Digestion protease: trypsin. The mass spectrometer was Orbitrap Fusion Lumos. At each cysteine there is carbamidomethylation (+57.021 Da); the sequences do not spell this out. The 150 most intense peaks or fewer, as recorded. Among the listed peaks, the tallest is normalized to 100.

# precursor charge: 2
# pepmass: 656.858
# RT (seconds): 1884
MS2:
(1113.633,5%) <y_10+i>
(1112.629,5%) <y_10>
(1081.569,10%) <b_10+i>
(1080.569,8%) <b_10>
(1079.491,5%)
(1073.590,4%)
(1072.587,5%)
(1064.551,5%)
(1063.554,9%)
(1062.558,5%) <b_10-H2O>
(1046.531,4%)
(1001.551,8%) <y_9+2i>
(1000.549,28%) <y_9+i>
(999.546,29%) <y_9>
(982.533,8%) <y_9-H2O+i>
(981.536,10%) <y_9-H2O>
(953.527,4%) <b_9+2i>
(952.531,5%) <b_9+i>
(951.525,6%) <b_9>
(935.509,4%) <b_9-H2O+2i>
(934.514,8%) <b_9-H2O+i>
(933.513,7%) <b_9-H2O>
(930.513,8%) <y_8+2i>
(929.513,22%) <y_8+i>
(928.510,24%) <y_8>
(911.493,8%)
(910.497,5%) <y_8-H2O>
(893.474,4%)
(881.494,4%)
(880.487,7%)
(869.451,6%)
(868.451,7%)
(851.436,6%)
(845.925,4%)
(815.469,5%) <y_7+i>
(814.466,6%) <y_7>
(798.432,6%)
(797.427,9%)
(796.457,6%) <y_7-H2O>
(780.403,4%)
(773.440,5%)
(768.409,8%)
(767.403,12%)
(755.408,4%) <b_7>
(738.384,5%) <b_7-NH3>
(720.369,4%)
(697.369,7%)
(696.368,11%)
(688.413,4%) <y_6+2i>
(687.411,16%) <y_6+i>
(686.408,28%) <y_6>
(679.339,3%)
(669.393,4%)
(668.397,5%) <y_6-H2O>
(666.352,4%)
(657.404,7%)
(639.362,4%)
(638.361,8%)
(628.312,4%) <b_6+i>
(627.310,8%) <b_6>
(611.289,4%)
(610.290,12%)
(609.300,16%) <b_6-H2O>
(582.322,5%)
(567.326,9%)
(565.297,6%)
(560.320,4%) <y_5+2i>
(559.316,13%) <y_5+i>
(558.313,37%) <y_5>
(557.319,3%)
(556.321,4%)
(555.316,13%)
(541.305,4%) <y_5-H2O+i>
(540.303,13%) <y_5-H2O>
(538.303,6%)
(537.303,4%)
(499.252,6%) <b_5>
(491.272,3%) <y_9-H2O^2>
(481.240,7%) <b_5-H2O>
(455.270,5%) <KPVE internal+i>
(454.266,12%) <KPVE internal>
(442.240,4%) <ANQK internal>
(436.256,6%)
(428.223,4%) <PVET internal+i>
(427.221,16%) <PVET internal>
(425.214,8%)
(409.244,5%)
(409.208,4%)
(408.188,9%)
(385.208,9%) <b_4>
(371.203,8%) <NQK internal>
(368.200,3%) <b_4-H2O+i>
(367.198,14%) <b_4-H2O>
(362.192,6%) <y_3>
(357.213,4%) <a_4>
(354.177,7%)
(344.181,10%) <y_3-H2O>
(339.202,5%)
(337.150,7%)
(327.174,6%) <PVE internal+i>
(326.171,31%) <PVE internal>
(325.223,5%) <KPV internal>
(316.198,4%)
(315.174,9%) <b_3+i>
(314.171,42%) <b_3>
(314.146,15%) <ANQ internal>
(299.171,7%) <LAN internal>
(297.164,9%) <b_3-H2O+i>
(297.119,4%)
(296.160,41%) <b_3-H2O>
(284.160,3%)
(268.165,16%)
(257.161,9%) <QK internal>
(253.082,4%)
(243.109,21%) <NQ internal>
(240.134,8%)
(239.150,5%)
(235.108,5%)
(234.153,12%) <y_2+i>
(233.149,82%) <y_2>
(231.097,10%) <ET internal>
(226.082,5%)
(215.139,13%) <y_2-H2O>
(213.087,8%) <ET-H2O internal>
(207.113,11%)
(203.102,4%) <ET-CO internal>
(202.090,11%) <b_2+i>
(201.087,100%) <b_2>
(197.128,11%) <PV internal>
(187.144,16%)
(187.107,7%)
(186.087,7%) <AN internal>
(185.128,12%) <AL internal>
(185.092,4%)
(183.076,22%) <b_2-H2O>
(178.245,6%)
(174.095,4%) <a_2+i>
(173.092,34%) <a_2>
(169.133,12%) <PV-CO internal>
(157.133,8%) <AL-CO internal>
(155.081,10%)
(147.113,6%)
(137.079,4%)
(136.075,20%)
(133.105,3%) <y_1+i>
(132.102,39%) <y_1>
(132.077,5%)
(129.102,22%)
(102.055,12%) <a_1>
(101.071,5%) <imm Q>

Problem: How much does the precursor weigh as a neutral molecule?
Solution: With 1.00728 as the proton mass, (m/z − 1.00728) × 2 = 1311.701 Da.

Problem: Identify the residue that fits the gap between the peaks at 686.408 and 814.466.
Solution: They sit 128.058 apart, and that matches glutamine (Q) (residue mass 128.059).

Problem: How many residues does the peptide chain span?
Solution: It contains 12 residues.

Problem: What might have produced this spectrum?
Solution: EALANQKPVETI
Estimated probability: 99%
Close rivals: none in contention

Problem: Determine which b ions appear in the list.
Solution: b2, b3, b4, b5, b6, b7, b9 and b10.